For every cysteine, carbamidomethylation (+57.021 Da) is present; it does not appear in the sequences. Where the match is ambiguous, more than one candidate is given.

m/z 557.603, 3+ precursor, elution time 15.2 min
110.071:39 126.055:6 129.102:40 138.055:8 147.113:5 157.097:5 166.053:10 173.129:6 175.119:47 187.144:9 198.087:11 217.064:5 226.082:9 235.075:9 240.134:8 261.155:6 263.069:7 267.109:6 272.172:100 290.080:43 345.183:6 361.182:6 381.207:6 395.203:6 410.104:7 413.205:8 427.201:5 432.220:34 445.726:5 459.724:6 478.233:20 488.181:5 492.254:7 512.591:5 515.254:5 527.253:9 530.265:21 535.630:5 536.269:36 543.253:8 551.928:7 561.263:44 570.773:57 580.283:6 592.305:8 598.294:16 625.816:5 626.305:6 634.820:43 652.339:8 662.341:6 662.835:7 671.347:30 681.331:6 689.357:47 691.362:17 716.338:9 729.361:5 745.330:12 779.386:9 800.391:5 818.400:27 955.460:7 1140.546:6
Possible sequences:
#1 [Carbamyl]-N[Deamidated]MLKGQHEKEAADR [firm]
Mods: carbamylation on the N-terminus and deamidation on N1 | Bond coverage: 10 of 13 | Protein's organism: Homo sapiens | Precursor neutral mass: 1669.787 Da | Order not shown by the fragments: N1-M2, G5-Q6, A12-D13
Interpreted peaks: y1 = 175.119, y3 = 361.182, y4 = 432.220, y5 = 561.263, y6 = 689.357, y6²⁺ = 345.183, y7 = 818.400, y8 = 955.460, y8²⁺ = 478.233, y10 = 1140.546, y10²⁺ = 570.773, y11²⁺ = 634.820, y12²⁺ = 691.362, b2 = 290.080, b6 = 716.338, b7²⁺ = 427.201, y5-H2O = 543.253, y6-H2O = 671.347, y7-H2O = 800.391, y11-H2O²⁺ = 625.816, y11-NH3²⁺ = 626.305, prec-NH3³⁺ = 551.928, internal HE = 267.109, internal HEK = 395.203, imm(H) = 110.071

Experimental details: Species of origin: Homo sapiens. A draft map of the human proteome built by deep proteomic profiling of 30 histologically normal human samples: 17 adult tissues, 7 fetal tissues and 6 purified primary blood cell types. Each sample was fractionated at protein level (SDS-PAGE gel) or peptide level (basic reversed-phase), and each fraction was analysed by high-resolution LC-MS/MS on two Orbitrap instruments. Recorded for this sample: clinical group: histologically normal; time: adult; material: frontal cortex; extract: basic reversed-phase peptide fractionation; method: basic reversed-phase fractionation, LTQ Orbitrap Elite; fraction: 08. The proteins underwent trypsin digestion. The spectra were recorded with HCD fragmentation.